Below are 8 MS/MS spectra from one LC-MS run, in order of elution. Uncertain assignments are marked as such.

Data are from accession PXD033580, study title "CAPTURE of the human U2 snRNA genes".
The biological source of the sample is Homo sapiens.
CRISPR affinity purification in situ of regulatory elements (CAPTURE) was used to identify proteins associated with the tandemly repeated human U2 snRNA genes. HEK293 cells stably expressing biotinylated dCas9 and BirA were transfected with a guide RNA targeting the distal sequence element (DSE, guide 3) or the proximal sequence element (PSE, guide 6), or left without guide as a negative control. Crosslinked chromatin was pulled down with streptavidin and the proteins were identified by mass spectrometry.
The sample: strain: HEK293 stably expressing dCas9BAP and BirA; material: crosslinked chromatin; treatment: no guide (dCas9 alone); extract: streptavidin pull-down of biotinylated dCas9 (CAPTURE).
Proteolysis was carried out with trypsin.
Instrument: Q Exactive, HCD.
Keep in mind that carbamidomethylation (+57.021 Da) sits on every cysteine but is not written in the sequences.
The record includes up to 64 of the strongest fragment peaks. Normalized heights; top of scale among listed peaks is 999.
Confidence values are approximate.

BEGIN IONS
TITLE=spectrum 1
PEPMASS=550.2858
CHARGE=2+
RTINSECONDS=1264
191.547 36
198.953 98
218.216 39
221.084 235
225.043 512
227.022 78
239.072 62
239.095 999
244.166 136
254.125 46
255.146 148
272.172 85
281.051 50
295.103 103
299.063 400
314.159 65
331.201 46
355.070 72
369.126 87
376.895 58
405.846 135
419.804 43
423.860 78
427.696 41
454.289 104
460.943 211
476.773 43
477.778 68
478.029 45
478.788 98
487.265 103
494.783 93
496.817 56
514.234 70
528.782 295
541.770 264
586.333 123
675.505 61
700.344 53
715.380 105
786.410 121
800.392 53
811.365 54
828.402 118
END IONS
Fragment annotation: 272.172 [y2 +PR] | 487.265 [y4 +SQ] | 586.333 [y5 +V] | 715.380 [y6 +E] | 786.410 [y7 +A] | 314.159 [b2 +[Carbamyl]-NR] | 514.234 [b4 +AE] | 700.344 [b6 +VS] | 828.402 [b7 +Q] | 255.146 [y2-17] | 811.365 [b7-17] | 541.770 [p-17^2+]
Best candidate: [Carbamyl]-NRAEVSQPR, probability 75%
Measured neutral mass: 1098.557 Da

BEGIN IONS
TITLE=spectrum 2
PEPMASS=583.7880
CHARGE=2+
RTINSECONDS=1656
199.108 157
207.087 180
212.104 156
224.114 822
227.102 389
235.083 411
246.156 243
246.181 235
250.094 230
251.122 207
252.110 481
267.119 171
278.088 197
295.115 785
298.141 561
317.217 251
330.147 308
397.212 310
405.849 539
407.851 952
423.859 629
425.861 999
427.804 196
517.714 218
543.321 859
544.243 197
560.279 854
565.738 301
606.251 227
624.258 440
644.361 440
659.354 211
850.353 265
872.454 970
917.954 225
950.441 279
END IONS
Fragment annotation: 246.181 [y2 +VK] | 317.217 [y3 +A] | 644.361 [y6 +TPE] | 872.454 [y8 +PM] | 295.115 [b2 +[Carbamyl]-NH] | 624.258 [b5 +PMT] | 850.353 [b7 +PE] | 278.088 [b2-17] | 606.251 [b5-18] | 267.119 [a2] | 298.141 [internal-PEA] | 330.147 [internal-PMT] | 397.212 [internal-PEAV]
Best candidate: [Carbamyl]-NHPMTPEAVK, probability 85%
Molecular formula: C49H79N15O16S
Share of listed intensity explained: 35%
From protein: Peroxisomal multifunctional enzyme type 2 (HSD17B4, P51659)
Measured neutral mass: 1165.561 Da

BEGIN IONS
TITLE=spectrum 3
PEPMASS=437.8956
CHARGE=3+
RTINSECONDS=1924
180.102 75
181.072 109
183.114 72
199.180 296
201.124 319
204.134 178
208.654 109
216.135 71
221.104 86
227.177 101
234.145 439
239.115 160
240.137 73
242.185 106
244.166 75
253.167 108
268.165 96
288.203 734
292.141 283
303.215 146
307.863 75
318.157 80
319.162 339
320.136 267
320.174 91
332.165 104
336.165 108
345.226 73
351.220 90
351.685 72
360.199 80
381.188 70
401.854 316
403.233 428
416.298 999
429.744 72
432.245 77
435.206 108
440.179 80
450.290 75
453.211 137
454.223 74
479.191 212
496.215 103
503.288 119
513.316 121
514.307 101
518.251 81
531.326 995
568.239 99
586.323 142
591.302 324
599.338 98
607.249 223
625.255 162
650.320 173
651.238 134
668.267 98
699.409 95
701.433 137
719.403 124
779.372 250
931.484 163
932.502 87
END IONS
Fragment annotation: nothing assigned
Best candidate: none found
Measured neutral mass: 1310.665 Da

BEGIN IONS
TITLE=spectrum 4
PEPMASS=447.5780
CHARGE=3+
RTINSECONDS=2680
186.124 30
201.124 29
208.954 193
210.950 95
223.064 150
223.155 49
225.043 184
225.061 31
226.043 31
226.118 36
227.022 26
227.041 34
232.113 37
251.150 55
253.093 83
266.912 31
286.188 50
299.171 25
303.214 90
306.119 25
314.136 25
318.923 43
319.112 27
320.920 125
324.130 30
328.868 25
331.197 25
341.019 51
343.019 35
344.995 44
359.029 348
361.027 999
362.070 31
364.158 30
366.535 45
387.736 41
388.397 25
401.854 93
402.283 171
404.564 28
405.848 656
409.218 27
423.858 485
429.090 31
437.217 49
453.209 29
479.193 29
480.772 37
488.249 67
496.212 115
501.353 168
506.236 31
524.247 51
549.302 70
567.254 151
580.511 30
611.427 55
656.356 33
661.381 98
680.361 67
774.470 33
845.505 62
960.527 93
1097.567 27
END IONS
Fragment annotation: 303.214 [y2 +KR] | 402.283 [y3 +V] | 501.353 [y4 +V] | 661.381 [y5 +C] | 331.197 [y5^2+] | 774.470 [y6 +L] | 387.736 [y6^2+] | 845.505 [y7 +A] | 960.527 [y8 +D] | 480.772 [y8^2+] | 1097.567 [y9 +H] | 549.302 [y9^2+] | 366.535 [y9^3+] | 496.212 [b4] | 567.254 [b5 +A] | 286.188 [y2-17] | 226.118 [b2-18] | 324.130 [internal-HDA] | 437.217 [internal-LHDA]
Best candidate: [Carbamyl]-SLHDALCVVKR, probability 80%
Measured neutral mass: 1339.712 Da

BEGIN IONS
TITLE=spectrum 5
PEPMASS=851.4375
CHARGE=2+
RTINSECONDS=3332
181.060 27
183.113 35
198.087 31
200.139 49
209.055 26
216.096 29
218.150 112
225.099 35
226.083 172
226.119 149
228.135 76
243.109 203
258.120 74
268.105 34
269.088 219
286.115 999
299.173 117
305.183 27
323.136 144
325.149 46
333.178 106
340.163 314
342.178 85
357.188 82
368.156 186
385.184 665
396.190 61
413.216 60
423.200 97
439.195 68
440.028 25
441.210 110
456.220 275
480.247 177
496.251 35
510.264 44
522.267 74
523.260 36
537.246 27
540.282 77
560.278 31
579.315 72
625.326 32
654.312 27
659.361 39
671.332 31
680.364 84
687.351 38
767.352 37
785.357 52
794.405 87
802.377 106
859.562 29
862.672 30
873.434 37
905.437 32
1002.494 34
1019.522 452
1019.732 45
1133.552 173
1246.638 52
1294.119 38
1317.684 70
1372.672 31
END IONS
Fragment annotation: 218.150 [y2 +AK] | 333.178 [y3 +D] | 480.247 [y4 +F] | 579.315 [y5 +V] | 680.364 [y6 +T] | 794.405 [y7 +N] | 1019.522 [y9 +PQ] | 510.264 [y9^2+] | 1133.552 [y10 +N] | 1246.638 [y11 +L] | 1317.684 [y12 +A] | 286.115 [b2 +[Carbamyl]-NQ] | 385.184 [b3 +V] | 456.220 [b4 +A] | 200.139 [y2-18] | 905.437 [y8-17] | 1002.494 [y9-17] | 268.105 [b2-18] | 269.088 [b2-17] | 368.156 [b3-17] | 439.195 [b4-17] | 258.120 [a2] | 357.188 [a3] | 198.087 [internal-NT-18] | 216.096 [internal-NT] | 226.119 [internal-PQ] | 228.135 [internal-QV] | 243.109 [internal-QN] | 299.173 [internal-QVA] | 340.163 [internal-NPQ] | 441.210 [internal-PQNT] | 540.282 [internal-PQNTV] | 687.351 [internal-PQNTVF]
Best candidate: [Carbamyl]-NQVALNPQNTVFDAK, probability 85%
Molecular formula: C73H116N22O25
Share of listed intensity explained: 77%
From protein: Heat shock 70 kDa protein 1A (HSPA1A, P0DMV8)
Measured neutral mass: 1700.860 Da

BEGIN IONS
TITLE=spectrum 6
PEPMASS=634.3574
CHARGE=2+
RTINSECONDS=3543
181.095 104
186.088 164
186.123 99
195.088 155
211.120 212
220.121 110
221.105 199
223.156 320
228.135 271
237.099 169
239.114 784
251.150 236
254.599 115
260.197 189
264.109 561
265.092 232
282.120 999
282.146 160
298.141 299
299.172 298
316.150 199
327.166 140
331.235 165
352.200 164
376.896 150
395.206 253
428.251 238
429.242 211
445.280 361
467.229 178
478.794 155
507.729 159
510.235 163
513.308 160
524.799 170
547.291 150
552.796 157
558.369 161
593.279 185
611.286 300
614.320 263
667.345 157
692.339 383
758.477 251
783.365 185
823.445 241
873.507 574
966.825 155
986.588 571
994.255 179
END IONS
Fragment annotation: 260.197 [y2 +LK] | 331.235 [y3 +A] | 445.280 [y4 +N] | 558.369 [y5 +I] | 758.477 [y7 +TV] | 873.507 [y8 +D] | 986.588 [y9 +I] | 282.120 [b2 +[Carbamyl]-TH] | 395.206 [b3 +I] | 510.235 [b4 +D] | 611.286 [b5 +T] | 823.445 [b7 +VI] | 428.251 [y4-17] | 264.109 [b2-18] | 593.279 [b5-18] | 692.339 [b6-18] | 552.796 [b10-17^2+] | 186.088 [internal-NA] | 223.156 [internal-HI-28] | 228.135 [internal-IN] | 251.150 [internal-HI] | 298.141 [internal-DTV-18] | 299.172 [internal-INA] | 316.150 [internal-DTV] | 467.229 [internal-HIDT]
Best candidate: [Carbamyl]-THIDTVINALK, probability 90%
Molecular formula: C55H94N16O18
Share of listed intensity explained: 62%
From protein: AP-2 complex subunit alpha-1 (AP2A1, O95782)
Measured neutral mass: 1266.700 Da

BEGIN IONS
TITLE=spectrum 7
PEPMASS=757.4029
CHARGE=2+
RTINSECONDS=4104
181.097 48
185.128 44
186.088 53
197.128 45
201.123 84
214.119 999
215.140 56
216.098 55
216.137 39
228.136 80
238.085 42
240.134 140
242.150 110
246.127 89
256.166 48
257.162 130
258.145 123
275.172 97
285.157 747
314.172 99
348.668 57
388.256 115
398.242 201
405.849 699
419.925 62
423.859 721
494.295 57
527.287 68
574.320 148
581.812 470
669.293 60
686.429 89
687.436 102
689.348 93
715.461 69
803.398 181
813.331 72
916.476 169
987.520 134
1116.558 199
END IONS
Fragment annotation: 275.172 [y2 +QK] | 388.256 [y3 +L] | 574.320 [y5 +GE] | 689.348 [y6 +D] | 803.398 [y7 +N] | 916.476 [y8 +L] | 987.520 [y9 +A] | 1116.558 [y10 +E] | 214.119 [b2 +[Carbamyl]-VA] | 285.157 [b3 +A] | 398.242 [b4 +I] | 527.287 [b5 +E] | 258.145 [y2-17] | 257.162 [a3] | 185.128 [internal-AI] | 228.136 [internal-LN] | 242.150 [internal-LQ] | 256.166 [internal-AAI] | 314.172 [internal-AIE]
Best candidate: [Carbamyl]-VAAIEALNDGELQK, probability 90%
Molecular formula: C64H108N18O24
Share of listed intensity explained: 55%
Measured neutral mass: 1512.791 Da

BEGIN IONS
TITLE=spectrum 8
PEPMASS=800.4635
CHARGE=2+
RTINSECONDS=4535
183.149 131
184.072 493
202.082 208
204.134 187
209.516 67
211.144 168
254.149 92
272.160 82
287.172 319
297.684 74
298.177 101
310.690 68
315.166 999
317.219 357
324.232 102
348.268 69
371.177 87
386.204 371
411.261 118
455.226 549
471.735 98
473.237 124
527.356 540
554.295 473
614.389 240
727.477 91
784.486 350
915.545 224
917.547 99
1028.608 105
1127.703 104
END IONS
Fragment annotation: 204.134 [y2 +GK] | 317.219 [y3 +L] | 527.356 [y5 +PI] | 614.389 [y6 +S] | 727.477 [y7 +L] | 784.486 [y8 +G] | 915.545 [y9 +M] | 1028.608 [y10 +I] | 1127.703 [y11 +V] | 202.082 [b2 +[Carbamyl]-SA] | 315.166 [b3 +L] | 386.204 [b4 +A] | 473.237 [b5 +S] | 184.072 [b2-18] | 455.226 [b5-18] | 554.295 [b6-18] | 287.172 [a3] | 183.149 [internal-PI-28] | 211.144 [internal-PI] | 254.149 [internal-LAS-18] | 272.160 [internal-LAS] | 298.177 [internal-LSP] | 411.261 [internal-LSPI]
Best candidate: [Carbamyl]-SALASVIMGLSPILGK, probability 90%
Molecular formula: C71H126N18O21S
Share of listed intensity explained: 91%
From protein: Serine/threonine-protein phosphatase 2A 65 kDa regulatory subunit A alpha isoform (PPP2R1A, P30153)
Measured neutral mass: 1598.912 Da